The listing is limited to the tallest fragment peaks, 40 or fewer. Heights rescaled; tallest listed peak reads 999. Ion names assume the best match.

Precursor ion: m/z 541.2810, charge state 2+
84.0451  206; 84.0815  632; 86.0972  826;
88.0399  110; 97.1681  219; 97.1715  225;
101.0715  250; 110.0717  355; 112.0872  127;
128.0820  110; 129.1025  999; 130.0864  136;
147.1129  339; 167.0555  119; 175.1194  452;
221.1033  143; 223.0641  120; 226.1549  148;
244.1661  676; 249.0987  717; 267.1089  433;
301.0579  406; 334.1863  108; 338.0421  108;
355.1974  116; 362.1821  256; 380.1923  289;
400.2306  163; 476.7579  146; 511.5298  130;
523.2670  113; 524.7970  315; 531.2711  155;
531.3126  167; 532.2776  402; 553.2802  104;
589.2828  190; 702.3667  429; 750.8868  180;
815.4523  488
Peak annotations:
84.0451	immonium E-H2O
84.0815	immonium K-NH3
86.0972	immonium L/I
88.0399	immonium D
110.0717	immonium H
129.1025	y1-H2O
130.0864	y1-NH3
147.1129	y1
226.1549	y2-H2O
244.1661	y2
249.0987	b2-H2O
267.1089	b2
355.1974	y3-H2O
362.1821	b3-H2O
380.1923	b3
476.7579	y8^2
532.2776	prec-H2O^2
589.2828	y5
702.3667	y6
815.4523	y7
What it could be: {"EHIITDEPK": "99%"}
Mods: none | Monoisotopic mass: 1080.5451 Da | Matched intensity: 68% | Cleavages seen: 6 of 8 | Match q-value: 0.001 | Source protein: C11.1, isoform A (c11.1, Q9W350)

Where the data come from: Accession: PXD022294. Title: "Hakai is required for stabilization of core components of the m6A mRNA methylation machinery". Sample origin: Drosophila melanogaster. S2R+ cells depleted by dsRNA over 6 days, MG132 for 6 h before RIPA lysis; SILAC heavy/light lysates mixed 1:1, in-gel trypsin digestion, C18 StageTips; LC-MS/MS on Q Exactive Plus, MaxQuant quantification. The sample: strain: S2R+; material: cells; genotype: control knockdown (lacZ dsRNA). The digesting enzyme was trypsin. The measurements used Q Exactive Plus as the mass spectrometer and HCD for fragmentation.